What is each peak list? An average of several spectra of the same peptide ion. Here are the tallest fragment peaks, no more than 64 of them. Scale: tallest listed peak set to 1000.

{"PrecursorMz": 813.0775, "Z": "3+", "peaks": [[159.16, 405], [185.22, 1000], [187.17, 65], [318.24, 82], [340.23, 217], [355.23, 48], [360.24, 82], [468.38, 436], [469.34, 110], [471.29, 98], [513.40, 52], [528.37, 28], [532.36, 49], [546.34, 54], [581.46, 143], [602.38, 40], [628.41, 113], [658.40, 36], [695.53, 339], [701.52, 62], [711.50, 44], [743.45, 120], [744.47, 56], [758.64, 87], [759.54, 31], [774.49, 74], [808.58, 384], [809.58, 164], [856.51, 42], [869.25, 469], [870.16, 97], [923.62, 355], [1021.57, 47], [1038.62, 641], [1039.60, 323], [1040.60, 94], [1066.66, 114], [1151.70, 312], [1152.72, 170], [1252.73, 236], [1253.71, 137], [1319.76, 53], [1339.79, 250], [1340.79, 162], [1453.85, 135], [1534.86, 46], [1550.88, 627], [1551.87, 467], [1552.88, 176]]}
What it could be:
1) VIELDMWPNSTIDDINIVHGR (0.99)
Mods: none
Intensity explained: 79%
Bond coverage: 12 of 20
Fragment ions: 468.38 (y4) | 581.46 (y5 +I) | 695.53 (y6 +N) | 808.58 (y7 +I) | 923.62 (y8 +D) | 1038.62 (y9 +D) | 1151.70 (y10 +I) | 1252.73 (y11 +T) | 1339.79 (y12 +S) | 1453.85 (y13 +N) | 1550.88 (y14 +P) | 869.25 (y15^2 +W) | 701.52 (b6) | 1021.57 (y9-17) | 185.22 (a2) | 159.16 (imm(W)) | 469.34 (y4 isotope) | 809.58 (y7 isotope) | 1039.60 (y9 isotope) | 1152.72 (y10 isotope) | 1253.71 (y11 isotope) | 1340.79 (y12 isotope) | 1551.87 (y14 isotope)

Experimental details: In terms of species, the sample is from Zea mays. Fragmentation was carried out by HCD. Expect fragment mass errors of up to 0.5 m/z.